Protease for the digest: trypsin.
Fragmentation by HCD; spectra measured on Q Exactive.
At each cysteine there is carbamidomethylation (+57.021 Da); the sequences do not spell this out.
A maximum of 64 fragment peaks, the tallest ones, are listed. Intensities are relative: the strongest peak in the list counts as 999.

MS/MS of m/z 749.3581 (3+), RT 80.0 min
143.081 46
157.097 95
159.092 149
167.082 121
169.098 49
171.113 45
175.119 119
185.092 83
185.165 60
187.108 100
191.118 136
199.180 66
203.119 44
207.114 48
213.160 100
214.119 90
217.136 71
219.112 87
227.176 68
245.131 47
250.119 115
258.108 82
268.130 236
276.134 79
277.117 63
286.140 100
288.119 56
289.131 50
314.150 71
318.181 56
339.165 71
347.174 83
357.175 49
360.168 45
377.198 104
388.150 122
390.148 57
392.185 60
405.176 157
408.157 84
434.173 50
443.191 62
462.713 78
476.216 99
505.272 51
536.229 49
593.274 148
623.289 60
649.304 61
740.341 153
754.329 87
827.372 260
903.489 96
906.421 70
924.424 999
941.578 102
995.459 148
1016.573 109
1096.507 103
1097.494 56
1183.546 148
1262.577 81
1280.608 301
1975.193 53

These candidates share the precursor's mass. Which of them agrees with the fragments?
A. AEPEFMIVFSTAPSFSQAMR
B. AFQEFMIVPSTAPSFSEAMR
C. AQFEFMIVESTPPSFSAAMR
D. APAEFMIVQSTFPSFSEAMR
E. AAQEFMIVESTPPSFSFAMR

Option B, AFQEFMIVPSTAPSFSEAMR.

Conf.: 99%
Labelled peaks:
924.424 y8
1280.608 y12
827.372 y7
268.130 int PST-H2O
405.176 int FQE
740.341 y6
593.274 y5
995.459 y9
1183.546 y11
191.118 a2
167.082 int PS-H2O
175.119 y1
377.198 y3
1096.507 y10
286.140 int PST
213.160 int IV
476.216 b4
157.097 int PS-CO
754.329 b6
219.112 b2
408.157 int EFM
185.092 int PS
347.174 b3
258.108 int QE
1262.577 y12-H2O
276.134 int FQ
462.713 y8^2+
217.136 int MI-CO
906.421 y8-H2O
277.117 int EF
185.165 int IV-CO
623.289 b5
390.148 int EFM-H2O
288.119 int SEA
289.131 y2-NH3
169.098 int AP
357.175 int PSTA
245.131 int MI
360.168 y3-NH3